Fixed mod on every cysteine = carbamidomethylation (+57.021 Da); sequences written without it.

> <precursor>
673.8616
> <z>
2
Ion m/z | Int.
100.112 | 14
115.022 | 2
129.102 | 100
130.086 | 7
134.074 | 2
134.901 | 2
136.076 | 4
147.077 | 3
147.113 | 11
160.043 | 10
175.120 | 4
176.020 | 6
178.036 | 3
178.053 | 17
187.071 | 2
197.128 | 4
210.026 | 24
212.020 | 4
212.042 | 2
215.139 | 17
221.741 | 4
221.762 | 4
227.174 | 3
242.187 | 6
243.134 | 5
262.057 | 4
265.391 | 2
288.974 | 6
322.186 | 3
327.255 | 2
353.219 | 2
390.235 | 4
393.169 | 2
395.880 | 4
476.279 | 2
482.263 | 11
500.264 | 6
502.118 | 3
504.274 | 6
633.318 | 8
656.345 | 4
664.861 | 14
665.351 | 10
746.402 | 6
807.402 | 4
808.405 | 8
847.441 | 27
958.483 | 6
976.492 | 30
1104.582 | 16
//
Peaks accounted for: y1-H2O 129.102 | y1-NH3 130.086 | y1 147.113 | a2 215.139 | internal LK 242.187 | b2 243.134 | b3-H2O 353.219 | y4 390.235 | b4-H2O 482.263 | b4 500.264 | y5 504.274 | y6 633.318 | parent-H2O(2+) 664.861 | parent-NH3(2+) 665.351 | y7 746.402 | y8 847.441 | y9-H2O 958.483 | y9 976.492 | y10 1104.582
Peptide matches:
1. ELKETLENSGVK - very strong
Modified residues: none | Molecular formula: C57H99N15O22 | Mass error: -0.2 ppm | Share of listed intensity explained: 65% | Backbone bonds with an ion: 8 of 11 | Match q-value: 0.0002 | Order not fixed by the main ion series: E1-L2, S9-V11

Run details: The proteins underwent trypsin digestion. Note that the instrument was Orbitrap Fusion. The software merged each recognised isotope cluster into one peak at charge 1.